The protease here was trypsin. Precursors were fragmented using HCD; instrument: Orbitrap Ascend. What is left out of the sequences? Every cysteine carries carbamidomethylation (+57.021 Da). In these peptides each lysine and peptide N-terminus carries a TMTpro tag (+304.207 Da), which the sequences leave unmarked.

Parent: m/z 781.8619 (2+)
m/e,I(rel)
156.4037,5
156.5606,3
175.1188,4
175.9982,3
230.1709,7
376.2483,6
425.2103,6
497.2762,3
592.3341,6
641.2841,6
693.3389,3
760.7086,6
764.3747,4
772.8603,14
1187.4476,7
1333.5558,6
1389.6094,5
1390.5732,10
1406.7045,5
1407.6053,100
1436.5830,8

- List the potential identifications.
  ASENSESEYSR
Certainty: 99%
Lower-ranked matches: none close

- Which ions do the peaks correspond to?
  175.1188  y1 +R
425.2103  y3 +YS
641.2841  y5 +SE
376.2483  b1 +A
772.8603  precursor-H2O++

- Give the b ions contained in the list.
  b1.

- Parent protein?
  Putative RNA polymerase II subunit B1 CTD phosphatase RPAP2 (RPAP2, Q8IXW5, Homo sapiens), residues 311 to 321.

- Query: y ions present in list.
  y1, y3 and y5.